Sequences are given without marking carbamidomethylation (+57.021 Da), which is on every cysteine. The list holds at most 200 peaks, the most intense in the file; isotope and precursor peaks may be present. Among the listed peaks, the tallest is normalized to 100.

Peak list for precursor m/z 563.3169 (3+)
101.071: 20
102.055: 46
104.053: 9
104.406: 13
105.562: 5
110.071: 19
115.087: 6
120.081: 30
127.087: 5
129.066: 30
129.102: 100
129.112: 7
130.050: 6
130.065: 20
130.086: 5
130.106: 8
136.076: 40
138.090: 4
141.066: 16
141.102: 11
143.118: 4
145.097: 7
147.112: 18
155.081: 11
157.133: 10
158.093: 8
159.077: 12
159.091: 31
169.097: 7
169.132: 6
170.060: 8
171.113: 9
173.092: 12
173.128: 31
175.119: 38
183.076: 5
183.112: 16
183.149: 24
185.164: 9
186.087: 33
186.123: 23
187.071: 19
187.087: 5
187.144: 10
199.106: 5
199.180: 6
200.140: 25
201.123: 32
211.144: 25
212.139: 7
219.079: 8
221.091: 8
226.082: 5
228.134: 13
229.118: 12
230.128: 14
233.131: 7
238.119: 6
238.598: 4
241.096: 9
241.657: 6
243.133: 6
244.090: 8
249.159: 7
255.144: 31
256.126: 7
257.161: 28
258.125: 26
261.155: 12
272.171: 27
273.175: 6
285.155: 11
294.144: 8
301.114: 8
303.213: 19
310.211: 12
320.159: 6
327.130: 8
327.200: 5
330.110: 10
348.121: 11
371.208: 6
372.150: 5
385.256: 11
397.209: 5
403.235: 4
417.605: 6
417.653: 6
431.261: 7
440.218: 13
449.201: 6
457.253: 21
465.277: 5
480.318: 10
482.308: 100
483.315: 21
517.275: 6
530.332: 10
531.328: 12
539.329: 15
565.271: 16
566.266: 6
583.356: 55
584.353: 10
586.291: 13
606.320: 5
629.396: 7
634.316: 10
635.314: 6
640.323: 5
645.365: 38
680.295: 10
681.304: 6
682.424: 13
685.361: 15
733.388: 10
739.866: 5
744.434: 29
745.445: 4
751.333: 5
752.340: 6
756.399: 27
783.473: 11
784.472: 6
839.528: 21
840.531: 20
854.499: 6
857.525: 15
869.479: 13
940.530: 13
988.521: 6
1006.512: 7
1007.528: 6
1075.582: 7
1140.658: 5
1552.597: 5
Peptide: GKYGVEVTATVTPLPR - very high
Elemental formula: C76H126N20O23
Bond coverage: 11 of 15
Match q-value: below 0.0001
Protein: Outer membrane protein assembly factor BamA (bamA, A0ABR4RKG8)
Position in protein: 150-165
Fragment matches: 102.055 immonium E, 129.112 immonium R, 136.076 immonium Y, 158.093 y1-NH3, 169.097 b2-NH3, 175.119 y1, 186.123 b2, 241.657 y4²⁺, 255.144 y2-NH3, 272.171 y2, 273.175 y2 13C, 320.159 YGV internal, 385.256 y3, 449.201 YGVE internal, 465.277 y4-NH3, 482.308 y4, 483.315 y4 13C, 583.356 y5, 606.320 a6, 634.316 b6, 635.314 b6 13C, 682.424 y6, 733.388 b7, 783.473 y7, 784.472 y7 13C, 854.499 y8, 988.521 b10-H2O, 1006.512 b10
Likely co-fragmented peptide: AGGVPLVVAVNK [z=2] - 129.066 b2, 147.112 y1, 186.087 b3, 261.155 y2, 285.155 b4, 431.261 y4, 530.332 y5, 629.396 y6, 839.528 y8

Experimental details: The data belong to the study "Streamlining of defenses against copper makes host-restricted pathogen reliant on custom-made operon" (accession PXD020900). Sample from Bordetella bronchiseptica. Recorded for this sample: material: cells; medium: Stainer-Scholte medium. Digestion of the proteins employed trypsin. Spectra from Q Exactive.